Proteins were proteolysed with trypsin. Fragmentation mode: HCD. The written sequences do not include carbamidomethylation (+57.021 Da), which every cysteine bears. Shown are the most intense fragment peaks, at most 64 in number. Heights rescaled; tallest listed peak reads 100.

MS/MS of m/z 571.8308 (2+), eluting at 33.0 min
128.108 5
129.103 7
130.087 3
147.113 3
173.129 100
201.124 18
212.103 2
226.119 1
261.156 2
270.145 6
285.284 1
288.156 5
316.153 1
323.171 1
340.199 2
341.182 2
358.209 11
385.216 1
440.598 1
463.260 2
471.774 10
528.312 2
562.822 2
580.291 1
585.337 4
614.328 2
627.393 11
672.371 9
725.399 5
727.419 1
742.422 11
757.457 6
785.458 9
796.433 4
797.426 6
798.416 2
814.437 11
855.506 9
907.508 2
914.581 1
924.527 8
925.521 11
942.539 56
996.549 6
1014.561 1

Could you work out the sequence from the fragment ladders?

A neutral mass of 1141.647 Da follows from the precursor at m/z 571.8308 with charge 2+.

y series read C-terminus first; origin at water plus a proton (19.018):
y1 147.113: +128.095 = K
y2 261.156: +114.043 = N
y3 358.209: +97.053 = P
y5 627.393: +269.184 = a gap that fits L/I + R (order open)
y6 742.422: +115.029 = D
y7 855.506: +113.084 = L/I
y8 942.539: +87.033 = S
From the last y ion up to MH+: 200.12 = a gap that fits L/I + S, or T + V (order open)

Start at 1.007 (a proton) and follow the b series from the N-terminus:
b2 201.124: +200.117 = a gap that fits L/I + S, or T + V (order open)
b3 288.156: +87.032 = S
b? 672.371: +384.215 = a gap that this step does not resolve
b? 785.458: +113.087 = L/I
b? 996.549: +211.091 = a gap that fits N + P (order open)
MH+ less water exceeds the last b ion by 128.09, corresponding to K

Given the precursor mass, the b ion at 672.371 and the y ion at 627.393 break bonds that are 156.10 apart: R

Reading, N- to C-terminus: [200.117 Da]SLDRLPNK (unresolved stretches are given as masses). L stands for leucine or isoleucine, which have the same mass.

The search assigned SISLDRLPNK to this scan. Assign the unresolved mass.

The gap of 200.117 is SI, calculated 200.116.
Peptide mass: 1141.646 Da (calculated).

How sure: 0.99
Fragment matches:
a2	173.129
y8	942.539
b2	201.124
y3	358.209
y6	742.422
y5	627.393
y8^2	471.774
b6	672.371
y7	855.506
b7	785.458
y8-18	924.527
y1-18	129.103
a7	757.457
b9	996.549
b3-18	270.145
b3	288.156
y6-17	725.399
y1-17	130.087
y1	147.113
y3-17	341.182
y3-18	340.199
p-18^2	562.822
y2	261.156
internal PN	212.103
y8-17^2	463.260
y9^2	528.312
internal SLD	316.153